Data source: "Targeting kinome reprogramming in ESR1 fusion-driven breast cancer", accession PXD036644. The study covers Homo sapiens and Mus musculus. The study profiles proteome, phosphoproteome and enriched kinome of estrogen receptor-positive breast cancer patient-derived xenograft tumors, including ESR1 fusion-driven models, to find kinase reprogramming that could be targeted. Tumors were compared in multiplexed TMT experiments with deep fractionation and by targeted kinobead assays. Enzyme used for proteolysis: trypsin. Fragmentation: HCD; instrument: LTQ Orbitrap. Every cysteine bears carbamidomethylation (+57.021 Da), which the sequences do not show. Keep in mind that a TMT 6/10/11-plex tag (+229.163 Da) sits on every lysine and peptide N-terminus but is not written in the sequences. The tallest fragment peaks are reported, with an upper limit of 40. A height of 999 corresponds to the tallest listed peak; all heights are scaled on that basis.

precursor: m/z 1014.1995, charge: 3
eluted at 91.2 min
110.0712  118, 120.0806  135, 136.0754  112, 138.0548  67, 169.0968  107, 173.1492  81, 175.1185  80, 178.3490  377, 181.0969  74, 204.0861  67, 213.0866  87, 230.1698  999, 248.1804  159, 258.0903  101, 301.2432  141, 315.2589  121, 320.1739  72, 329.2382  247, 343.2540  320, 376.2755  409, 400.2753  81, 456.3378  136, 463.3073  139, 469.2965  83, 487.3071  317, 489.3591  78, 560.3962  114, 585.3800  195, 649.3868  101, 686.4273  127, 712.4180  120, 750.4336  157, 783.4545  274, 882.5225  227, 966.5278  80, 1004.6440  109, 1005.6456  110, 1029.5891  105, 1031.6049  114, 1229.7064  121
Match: VPAGSAAVFPCM(+15.99)ASGYPTPAITWSK
Reliability: very likely, 90%
Close rivals: none close
Modifications: oxidation on M12 | Explained intensity: 51% | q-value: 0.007 | Protein match: Basement membrane-specific heparan sulfate proteoglycan core protein (Hspg2, Q05793) | Protein positions: 2907-2931 | Species: Mus musculus | Order not shown by the fragments: P2-A6, P10-Y16, P17-T18, P19-I21
Peak identities: y1 376.2755; y2 463.3073; y3 649.3868; y4 750.4336; y7 1031.6049; y9 1229.7064; b1 329.2382; b6 712.4180; b7 783.4545; b8 882.5225; b9 1029.5891; a1 301.2432; Imm-F 120.0806; Imm-Y 136.0754; tag ion 230.1698